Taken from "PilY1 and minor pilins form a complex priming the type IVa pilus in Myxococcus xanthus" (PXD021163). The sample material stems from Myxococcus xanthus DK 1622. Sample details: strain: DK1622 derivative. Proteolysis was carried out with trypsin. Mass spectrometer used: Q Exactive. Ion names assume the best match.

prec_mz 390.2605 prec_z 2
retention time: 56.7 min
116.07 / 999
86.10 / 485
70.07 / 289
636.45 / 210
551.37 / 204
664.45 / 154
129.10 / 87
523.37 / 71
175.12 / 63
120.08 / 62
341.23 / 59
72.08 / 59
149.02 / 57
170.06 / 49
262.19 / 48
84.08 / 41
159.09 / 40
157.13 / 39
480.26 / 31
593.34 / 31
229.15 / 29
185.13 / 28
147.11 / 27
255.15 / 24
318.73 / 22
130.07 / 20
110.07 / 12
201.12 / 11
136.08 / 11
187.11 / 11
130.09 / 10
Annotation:
116.07,y1 +P
229.15,y2 +L
185.13,b2 +AL
341.23,b3 +R
551.37,b5 +PL
664.45,b6 +L
157.13,a2
523.37,a5
636.45,a6
70.07,imm. P
86.10,imm. L/I
Candidates, best first:
  ALRPLLP - 30%
  AIRPLLP - 30%
  ALRPLIP - 30%
Mass alone cannot separate the I and L versions.